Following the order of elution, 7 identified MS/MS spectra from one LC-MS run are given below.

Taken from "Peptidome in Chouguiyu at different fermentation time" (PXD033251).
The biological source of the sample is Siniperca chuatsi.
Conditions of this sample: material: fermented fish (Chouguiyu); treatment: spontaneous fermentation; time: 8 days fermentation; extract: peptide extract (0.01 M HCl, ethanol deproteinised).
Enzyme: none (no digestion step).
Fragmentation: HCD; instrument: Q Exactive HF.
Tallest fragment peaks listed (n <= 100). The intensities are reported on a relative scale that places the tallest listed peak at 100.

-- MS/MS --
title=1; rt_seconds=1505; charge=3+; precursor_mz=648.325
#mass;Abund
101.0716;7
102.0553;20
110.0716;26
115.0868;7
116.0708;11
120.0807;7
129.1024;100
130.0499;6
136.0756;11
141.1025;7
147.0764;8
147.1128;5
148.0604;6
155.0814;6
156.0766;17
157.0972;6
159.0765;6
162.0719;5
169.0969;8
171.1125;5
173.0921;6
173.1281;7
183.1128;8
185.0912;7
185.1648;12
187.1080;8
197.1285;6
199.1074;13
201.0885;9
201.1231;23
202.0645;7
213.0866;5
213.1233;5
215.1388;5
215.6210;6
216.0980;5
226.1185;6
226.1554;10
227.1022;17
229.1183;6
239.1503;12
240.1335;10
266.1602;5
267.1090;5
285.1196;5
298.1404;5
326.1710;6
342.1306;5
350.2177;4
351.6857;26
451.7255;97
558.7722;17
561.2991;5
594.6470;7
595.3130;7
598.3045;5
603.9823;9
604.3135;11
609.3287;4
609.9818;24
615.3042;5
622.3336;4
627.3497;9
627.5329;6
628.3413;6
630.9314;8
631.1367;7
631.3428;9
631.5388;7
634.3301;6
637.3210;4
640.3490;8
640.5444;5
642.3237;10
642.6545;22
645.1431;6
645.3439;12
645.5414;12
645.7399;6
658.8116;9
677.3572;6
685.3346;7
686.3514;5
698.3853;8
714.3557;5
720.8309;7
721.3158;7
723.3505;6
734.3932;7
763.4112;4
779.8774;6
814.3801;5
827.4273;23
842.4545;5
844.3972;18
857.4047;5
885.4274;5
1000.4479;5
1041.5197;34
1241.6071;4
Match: VRELEAEVDAEQRRGAD (0.99)
Bonds covered: 9 of 16
Annotated peaks: 351.6857 is y(6)^2 | 451.7255 is y(8)^2 | 558.7722 is y(10)^2 | 658.8116 is y(12)^2 | 779.8774 is y(14)^2 | 844.3972 is y(15)^2 | 615.3042 is y(16)^3 | 627.3497 is b(5) | 698.3853 is b(6) | 827.4273 is b(7) | 1041.5197 is b(9) | 1241.6071 is b(11) | 685.3346 is b(12)^2 | 814.3801 is y(7)-NH3 | 885.4274 is y(8)-NH3 | 1000.4479 is y(9)-NH3 | 239.1503 is b(2)-NH3 | 120.0807 is b(2)-NH3^2 | 609.3287 is b(5)-H2O | 642.3237 is precursor-H2O^3 | 642.6545 is precursor-NH3^3 | 101.0716 is Q immonium | 102.0553 is E immonium

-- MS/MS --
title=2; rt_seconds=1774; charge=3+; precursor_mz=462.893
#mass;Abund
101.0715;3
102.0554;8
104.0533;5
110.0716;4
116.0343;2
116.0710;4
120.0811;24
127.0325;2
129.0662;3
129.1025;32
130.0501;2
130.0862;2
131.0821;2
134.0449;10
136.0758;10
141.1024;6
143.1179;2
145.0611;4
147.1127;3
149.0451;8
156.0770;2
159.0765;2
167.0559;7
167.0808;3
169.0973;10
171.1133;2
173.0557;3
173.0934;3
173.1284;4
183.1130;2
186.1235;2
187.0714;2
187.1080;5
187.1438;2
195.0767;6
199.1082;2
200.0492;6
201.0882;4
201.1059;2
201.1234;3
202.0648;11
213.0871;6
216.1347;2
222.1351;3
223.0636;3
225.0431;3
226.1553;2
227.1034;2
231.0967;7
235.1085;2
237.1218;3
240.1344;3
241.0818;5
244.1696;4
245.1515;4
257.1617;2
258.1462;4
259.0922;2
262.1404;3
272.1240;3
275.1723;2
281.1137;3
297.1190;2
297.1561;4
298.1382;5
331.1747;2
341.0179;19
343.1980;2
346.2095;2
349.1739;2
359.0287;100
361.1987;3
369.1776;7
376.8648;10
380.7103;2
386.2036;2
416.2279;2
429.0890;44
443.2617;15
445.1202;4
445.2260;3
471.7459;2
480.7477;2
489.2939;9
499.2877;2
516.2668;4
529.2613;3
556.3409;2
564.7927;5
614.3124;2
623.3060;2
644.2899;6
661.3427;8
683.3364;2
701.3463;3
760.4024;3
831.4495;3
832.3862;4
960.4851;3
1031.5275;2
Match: EEPAEAVGDWRK (0.90)
Bonds covered: 8 of 11
Annotated peaks: 147.1127 is y(1) | 489.2939 is y(3) | 245.1515 is y(3)^2 | 661.3427 is y(5) | 331.1747 is y(5)^2 | 760.4024 is y(6) | 380.7103 is y(6)^2 | 831.4495 is y(7) | 416.2279 is y(7)^2 | 960.4851 is y(8) | 480.7477 is y(8)^2 | 1031.5275 is y(9) | 516.2668 is y(9)^2 | 564.7927 is y(10)^2 | 376.8648 is y(10)^3 | 259.0922 is b(2) | 129.1025 is y(1)-H2O | 130.0862 is y(1)-NH3 | 471.7459 is y(8)-H2O^2 | 241.0818 is b(2)-H2O | 102.0554 is a(1) | 231.0967 is a(2)
Probable co-eluting peptide: KGEAIDSMIPAQK, 3+, precursor 463.25. Ions: 186.1235 is b(2) | 275.1723 is y(2) | 346.2095 is y(3) | 386.2036 is b(4) | 443.2617 is y(4) | 499.2877 is b(5) | 614.3124 is b(6) | 701.3463 is b(7) | 832.3862 is b(8)

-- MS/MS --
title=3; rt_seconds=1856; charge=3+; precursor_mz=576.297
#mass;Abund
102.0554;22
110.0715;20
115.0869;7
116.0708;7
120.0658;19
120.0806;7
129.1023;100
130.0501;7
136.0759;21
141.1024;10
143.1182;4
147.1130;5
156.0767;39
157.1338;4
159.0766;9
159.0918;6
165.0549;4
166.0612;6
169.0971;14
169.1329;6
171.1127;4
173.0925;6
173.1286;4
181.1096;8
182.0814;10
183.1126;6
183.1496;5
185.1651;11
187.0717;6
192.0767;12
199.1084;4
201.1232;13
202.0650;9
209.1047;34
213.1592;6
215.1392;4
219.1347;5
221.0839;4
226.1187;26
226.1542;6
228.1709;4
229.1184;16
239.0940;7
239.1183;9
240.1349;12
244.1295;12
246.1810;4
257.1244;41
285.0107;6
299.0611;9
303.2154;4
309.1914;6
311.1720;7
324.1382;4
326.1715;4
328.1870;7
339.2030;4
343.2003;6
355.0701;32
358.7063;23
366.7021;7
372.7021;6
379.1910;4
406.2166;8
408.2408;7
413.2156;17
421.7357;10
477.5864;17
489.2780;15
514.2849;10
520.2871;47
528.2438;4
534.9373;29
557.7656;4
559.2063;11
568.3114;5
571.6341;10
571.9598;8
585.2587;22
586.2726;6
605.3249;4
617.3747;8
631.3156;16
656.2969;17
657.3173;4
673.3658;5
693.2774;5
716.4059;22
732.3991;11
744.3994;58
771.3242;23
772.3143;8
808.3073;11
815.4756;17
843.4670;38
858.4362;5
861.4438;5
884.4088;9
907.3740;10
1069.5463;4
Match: ASGRTTGIVLDAGDGVTH (0.99)
Bonds covered: 11 of 17
Annotated peaks: 156.0767 is y(1) | 257.1244 is y(2) | 413.2156 is y(4) | 528.2438 is y(5) | 585.2587 is y(6) | 656.2969 is y(7) | 771.3242 is y(8) | 884.4088 is y(9) | 159.0766 is b(2) | 631.3156 is b(7) | 744.3994 is b(8) | 372.7021 is b(8)^2 | 843.4670 is b(9) | 716.4059 is a(8) | 815.4756 is a(9) | 328.1870 is VLD internal | 110.0715 is H immonium

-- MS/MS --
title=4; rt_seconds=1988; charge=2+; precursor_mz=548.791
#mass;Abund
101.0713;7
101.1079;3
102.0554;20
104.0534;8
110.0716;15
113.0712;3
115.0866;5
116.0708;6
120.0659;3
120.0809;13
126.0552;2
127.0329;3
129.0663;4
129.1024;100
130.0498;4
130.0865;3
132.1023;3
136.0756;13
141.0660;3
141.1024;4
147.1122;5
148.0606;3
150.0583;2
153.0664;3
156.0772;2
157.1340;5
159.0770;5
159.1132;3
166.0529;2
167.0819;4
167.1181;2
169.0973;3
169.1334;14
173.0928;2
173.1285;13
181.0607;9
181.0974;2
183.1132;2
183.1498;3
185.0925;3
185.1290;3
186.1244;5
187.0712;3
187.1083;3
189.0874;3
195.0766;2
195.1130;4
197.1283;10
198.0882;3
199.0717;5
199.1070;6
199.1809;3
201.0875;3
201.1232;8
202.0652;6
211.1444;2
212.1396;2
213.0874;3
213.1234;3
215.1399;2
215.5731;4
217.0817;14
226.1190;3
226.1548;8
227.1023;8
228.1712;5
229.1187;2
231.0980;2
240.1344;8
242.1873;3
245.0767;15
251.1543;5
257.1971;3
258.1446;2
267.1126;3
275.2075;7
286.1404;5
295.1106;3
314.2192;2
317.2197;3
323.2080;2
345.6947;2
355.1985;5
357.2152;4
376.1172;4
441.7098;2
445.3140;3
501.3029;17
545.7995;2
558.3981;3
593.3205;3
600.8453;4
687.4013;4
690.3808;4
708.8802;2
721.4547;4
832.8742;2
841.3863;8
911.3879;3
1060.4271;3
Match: DEMYLKGKL (0.90)
Bonds covered: 6 of 8
Annotated peaks: 132.1023 is y(1) | 317.2197 is y(3) | 445.3140 is y(4) | 558.3981 is y(5) | 721.4547 is y(6) | 245.0767 is b(2) | 376.1172 is b(3) | 242.1873 is y(2)-H2O | 217.0817 is a(2) | 101.1079 is K immonium | 102.0554 is E immonium | 104.0534 is M immonium | 136.0756 is Y immonium

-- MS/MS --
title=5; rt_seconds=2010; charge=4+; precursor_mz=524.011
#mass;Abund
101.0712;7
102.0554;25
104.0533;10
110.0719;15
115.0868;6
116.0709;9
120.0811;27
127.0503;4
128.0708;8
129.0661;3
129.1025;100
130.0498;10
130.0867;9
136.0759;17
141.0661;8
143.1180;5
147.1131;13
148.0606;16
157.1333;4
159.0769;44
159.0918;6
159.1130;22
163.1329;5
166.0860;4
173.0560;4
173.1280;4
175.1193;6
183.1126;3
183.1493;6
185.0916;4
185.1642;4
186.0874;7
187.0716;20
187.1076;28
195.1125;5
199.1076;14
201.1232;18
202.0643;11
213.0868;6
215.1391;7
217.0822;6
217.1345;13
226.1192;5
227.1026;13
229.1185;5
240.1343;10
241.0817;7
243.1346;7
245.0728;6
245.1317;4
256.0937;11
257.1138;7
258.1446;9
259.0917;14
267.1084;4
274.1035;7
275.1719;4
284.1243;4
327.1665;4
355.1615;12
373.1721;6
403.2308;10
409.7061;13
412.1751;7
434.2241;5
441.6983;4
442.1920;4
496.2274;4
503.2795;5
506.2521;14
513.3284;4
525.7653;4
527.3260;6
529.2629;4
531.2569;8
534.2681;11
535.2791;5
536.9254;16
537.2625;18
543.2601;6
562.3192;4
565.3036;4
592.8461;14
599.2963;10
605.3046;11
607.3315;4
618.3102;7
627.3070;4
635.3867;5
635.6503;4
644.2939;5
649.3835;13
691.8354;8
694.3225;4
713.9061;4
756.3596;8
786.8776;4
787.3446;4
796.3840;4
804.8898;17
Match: NASVIPEGQFMDNKKASEK (0.90)
Bonds covered: 9 of 18
Annotated peaks: 147.1131 is y(1) | 434.2241 is y(4) | 562.3192 is y(5) | 525.7653 is y(9)^2 | 599.2963 is y(10)^2 | 691.8354 is y(12)^2 | 756.3596 is y(13)^2 | 804.8898 is y(14)^2 | 536.9254 is y(14)^3 | 186.0874 is b(2) | 129.1025 is y(1)-H2O | 130.0867 is y(1)-NH3 | 258.1446 is y(2)-H2O | 796.3840 is y(14)-NH3^2 | 256.0937 is b(3)-NH3 | 355.1615 is b(4)-NH3 | 565.3036 is b(6)-NH3 | 101.0712 is Q immonium | 102.0554 is E immonium | 104.0533 is M immonium | 120.0811 is F immonium | 537.2625 is y(14)^3 isotope

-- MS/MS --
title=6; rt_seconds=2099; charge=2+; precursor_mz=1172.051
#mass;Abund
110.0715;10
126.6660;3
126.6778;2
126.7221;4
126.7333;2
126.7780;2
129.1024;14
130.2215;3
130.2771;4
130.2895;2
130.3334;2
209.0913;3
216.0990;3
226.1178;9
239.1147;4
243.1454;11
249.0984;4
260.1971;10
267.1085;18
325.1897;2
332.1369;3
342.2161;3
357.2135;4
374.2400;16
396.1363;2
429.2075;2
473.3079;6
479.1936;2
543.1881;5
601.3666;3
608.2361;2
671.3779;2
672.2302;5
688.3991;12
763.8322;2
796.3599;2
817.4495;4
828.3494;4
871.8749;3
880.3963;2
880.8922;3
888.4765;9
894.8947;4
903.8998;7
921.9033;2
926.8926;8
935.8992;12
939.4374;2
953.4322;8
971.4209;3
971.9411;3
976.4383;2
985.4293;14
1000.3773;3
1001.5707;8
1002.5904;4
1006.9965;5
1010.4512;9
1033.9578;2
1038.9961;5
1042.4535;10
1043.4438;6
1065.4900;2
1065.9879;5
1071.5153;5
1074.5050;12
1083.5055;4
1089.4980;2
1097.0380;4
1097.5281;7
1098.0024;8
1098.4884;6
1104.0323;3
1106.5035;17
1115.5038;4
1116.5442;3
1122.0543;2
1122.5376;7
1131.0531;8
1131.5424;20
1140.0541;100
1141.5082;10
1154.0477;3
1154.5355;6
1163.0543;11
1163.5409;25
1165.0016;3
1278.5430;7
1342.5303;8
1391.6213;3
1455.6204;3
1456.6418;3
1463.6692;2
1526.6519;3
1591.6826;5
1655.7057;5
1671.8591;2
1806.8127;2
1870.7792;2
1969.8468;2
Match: HEM(+15.99)EEAQERADIAESQVNKL (0.99)
Bonds covered: 13 of 19
Annotated peaks: 260.1971 is y(2) | 374.2400 is y(3) | 473.3079 is y(4) | 601.3666 is y(5) | 688.3991 is y(6) | 817.4495 is y(7) | 888.4765 is y(8) | 1001.5707 is y(9) | 1671.8591 is y(15) | 1038.9961 is y(18)^2 | 267.1085 is b(2) | 543.1881 is b(4) | 672.2302 is b(5) | 1000.3773 is b(8) | 1342.5303 is b(11) | 1455.6204 is b(12) | 1526.6519 is b(13) | 763.8322 is b(13)^2 | 1655.7057 is b(14) | 828.3494 is b(14)^2 | 871.8749 is b(15)^2 | 1870.7792 is b(16) | 935.8992 is b(16)^2 | 1969.8468 is b(17) | 985.4293 is b(17)^2 | 1042.4535 is b(18)^2 | 1106.5035 is b(19)^2 | 357.2135 is y(3)-NH3 | 671.3779 is y(6)-NH3 | 1006.9965 is y(18)-CH4SO^2 | 249.0984 is b(2)-H2O | 396.1363 is b(3)-H2O | 1278.5430 is b(11)-CH4SO | 1391.6213 is b(12)-CH4SO | 926.8926 is b(16)-H2O^2 | 976.4383 is b(17)-H2O^2 | 239.1147 is a(2) | 1140.0541 is precursor-CH4SO^2 | 1163.0543 is precursor-H2O^2 | 1163.5409 is precursor-NH3^2 | 216.0990 is SQ internal | 243.1454 is NK internal | 342.2161 is VNK internal | 429.2075 is SQVN internal | 110.0715 is H immonium

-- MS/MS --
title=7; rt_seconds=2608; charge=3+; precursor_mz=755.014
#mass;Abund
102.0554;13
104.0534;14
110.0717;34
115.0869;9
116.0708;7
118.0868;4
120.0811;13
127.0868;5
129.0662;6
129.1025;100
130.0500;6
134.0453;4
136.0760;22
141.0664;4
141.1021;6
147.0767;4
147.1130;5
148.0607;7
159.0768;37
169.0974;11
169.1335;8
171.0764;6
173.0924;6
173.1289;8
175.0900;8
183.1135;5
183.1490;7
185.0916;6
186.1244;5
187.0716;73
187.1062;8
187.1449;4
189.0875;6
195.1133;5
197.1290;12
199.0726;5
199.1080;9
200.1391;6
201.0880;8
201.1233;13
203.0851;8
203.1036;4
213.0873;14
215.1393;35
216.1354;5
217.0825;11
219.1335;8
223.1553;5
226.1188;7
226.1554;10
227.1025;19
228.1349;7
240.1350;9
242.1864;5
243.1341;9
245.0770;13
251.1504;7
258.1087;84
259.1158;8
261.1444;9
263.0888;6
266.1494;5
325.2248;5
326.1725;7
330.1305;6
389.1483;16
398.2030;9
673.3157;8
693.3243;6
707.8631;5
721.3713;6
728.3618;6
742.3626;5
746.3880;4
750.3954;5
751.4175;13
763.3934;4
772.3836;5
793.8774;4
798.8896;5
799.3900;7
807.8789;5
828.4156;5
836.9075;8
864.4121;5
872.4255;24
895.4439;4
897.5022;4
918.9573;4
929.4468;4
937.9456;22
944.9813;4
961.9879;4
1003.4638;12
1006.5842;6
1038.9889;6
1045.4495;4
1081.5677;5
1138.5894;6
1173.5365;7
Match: DAAMMAEELKKEQDTSSHLE (0.99)
Bonds covered: 13 of 19
Annotated peaks: 148.0607 is y(1) | 261.1444 is y(2) | 398.2030 is y(3) | 673.3157 is y(6) | 1045.4495 is y(9) | 1173.5365 is y(10) | 707.8631 is y(12)^2 | 772.3836 is y(13)^2 | 836.9075 is y(14)^2 | 872.4255 is y(15)^2 | 937.9456 is y(16)^2 | 1003.4638 is y(17)^2 | 1038.9889 is y(18)^2 | 187.0716 is b(2) | 258.1087 is b(3) | 389.1483 is b(4) | 130.0500 is y(1)-H2O | 243.1341 is y(2)-H2O | 159.0768 is a(2) | 330.1305 is AEE internal | 102.0554 is E immonium | 104.0534 is M immonium | 110.0717 is H immonium